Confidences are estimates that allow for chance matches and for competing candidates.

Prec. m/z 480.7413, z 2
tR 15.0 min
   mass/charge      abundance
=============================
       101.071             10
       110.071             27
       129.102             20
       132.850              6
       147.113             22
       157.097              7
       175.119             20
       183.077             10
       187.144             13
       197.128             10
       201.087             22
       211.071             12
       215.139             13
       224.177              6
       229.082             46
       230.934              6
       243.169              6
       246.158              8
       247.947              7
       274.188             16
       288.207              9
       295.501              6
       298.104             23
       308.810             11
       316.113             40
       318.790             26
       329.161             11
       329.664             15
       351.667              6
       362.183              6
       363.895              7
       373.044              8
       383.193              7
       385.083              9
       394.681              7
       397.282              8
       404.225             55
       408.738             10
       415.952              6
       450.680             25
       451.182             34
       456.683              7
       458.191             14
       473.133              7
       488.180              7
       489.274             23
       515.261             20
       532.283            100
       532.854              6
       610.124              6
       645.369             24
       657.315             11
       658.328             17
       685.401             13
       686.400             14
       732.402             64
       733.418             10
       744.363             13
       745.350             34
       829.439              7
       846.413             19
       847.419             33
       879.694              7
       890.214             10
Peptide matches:
* (ac)-ADSIQGTAR [high]
Mods: acetylation on the N-terminus | Precursor error: +0.9 ppm | Stretches of unproven order: G6-T7
Fragment ions:
m/z 175.119: y1
m/z 246.158: y2
m/z 404.225: y4
m/z 532.283: y5
m/z 645.369: y6
m/z 732.402: y7
m/z 847.419: y8
m/z 229.082: b2
m/z 316.113: b3
m/z 515.261: y5-NH3
m/z 211.071: b2-H2O
m/z 298.104: b3-H2O
m/z 201.087: a2
m/z 101.071: imm(Q)

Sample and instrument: Derived from Homo sapiens. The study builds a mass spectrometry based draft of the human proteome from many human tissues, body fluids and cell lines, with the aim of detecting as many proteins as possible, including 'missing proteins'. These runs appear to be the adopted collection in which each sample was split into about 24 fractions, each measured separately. Enzyme: trypsin. Precursor fragmentation: HCD.